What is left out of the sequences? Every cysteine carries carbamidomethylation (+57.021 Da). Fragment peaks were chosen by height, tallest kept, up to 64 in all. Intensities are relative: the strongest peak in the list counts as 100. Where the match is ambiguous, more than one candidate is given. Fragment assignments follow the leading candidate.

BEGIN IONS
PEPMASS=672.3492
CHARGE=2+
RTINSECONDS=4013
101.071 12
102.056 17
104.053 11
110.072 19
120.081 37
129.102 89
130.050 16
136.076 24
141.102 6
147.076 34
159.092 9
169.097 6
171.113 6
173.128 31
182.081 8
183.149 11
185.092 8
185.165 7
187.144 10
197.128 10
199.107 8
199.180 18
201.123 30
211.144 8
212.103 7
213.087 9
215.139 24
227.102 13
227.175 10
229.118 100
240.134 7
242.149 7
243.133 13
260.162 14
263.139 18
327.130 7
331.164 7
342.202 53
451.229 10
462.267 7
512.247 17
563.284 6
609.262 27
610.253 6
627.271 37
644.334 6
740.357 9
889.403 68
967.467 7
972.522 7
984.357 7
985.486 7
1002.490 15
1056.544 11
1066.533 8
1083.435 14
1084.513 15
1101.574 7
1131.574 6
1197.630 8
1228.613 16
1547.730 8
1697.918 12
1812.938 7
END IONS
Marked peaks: 263.14 [y2+]; 563.28 [y5+]; 889.40 [y8+]; 1002.49 [y9+]; 229.12 [b2+]; 342.20 [b3+]; 201.12 [a2+]; 327.13 [int(PND)]; 512.25 [int(PNDGK)]; 627.27 [int(PNDGKD)]; 102.06 [immonium E]; 120.08 [immonium F]
Best match: VEILPNDGKDPF, probability 90%
Molecular formula: C61H94N14O20
Precursor mass error: +5.2 ppm
Cleavages seen: 5 of 11
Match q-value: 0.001
From protein: Sorting nexin-9 (Snx9, Q91VH2)
Residues: 57-68
Species: Mus musculus

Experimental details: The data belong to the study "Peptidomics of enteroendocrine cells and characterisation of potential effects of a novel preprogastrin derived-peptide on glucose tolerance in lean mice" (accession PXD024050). Material from Mus musculus was analysed. FACS-sorted cells or tissue homogenised in 6 M guanidine HCl, 80% acetonitrile precipitation, HLB µElution SPE, reduction and alkylation; nano-flow LC-MS/MS on Q Exactive Plus, data-dependent acquisition, PEAKS identification. Protease treatment was omitted before the peptides were measured.